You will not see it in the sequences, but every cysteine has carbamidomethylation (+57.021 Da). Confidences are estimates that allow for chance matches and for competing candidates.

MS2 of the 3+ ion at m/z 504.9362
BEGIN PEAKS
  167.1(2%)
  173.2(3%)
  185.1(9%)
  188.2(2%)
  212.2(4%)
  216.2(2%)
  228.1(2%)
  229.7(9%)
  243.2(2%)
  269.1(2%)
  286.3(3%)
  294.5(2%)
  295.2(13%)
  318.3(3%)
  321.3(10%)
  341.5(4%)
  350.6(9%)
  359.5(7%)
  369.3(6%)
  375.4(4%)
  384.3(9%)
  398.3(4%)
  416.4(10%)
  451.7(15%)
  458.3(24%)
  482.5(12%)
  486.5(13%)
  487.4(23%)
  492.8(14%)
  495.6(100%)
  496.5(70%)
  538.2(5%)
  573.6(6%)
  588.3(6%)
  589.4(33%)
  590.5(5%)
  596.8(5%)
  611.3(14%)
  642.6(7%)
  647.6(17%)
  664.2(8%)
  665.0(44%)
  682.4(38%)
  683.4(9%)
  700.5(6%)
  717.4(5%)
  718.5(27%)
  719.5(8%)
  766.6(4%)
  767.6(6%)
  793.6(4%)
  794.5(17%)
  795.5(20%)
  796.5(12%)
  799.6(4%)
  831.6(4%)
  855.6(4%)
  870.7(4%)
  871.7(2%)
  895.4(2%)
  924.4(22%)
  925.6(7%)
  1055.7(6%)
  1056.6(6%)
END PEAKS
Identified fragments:
185.1: y1
321.3: y2
458.3: y3
229.7: y3(2+)
589.4: y4
295.2: y4(2+)
718.5: y5
831.6: y6
416.4: y6(2+)
451.7: y7(2+)
611.3: b5
682.4: b6
795.5: b7
924.4: b8
1055.7: b9
596.8: b10(2+)
665.0: b11(2+)
167.1: y1-H2O
700.5: y5-H2O
173.2: a2
590.5: y4 isotope
683.4: b6 isotope
719.5: y5 isotope
796.5: b7 isotope
925.6: b8 isotope
Call: SLR(+10)DEALEMHK(+8)R(+10) 99%
Chemical formula: C43[13C]18H105N11[15N]10O20S; Calculated mass: 1511.7873 Da; Share of listed intensity explained: 47%; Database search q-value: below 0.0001; Protein match: NADP-dependent malic enzyme, malate dehydrogenase (maeB, A0A0H3K8Z1); Position in protein: 2-13; Taxon: Staphylococcus aureus; Neutral mass: 1511.787 Da

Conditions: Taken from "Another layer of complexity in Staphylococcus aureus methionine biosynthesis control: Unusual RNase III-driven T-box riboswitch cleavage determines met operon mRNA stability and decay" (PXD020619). The biological source of the sample is Staphylococcus aureus subsp. aureus str. Newman. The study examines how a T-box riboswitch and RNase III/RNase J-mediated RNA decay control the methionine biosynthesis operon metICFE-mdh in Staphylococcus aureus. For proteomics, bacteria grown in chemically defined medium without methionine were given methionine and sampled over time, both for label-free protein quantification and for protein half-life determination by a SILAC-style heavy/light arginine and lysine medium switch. Experimental condition: strain: Newman; material: cells; medium: chemically defined medium without methionine; treatment: methionine addition after methionine deprivation; dose: 10 mM methionine. Protease for the digest: trypsin. Fragment m/z values are accurate only to about 0.5.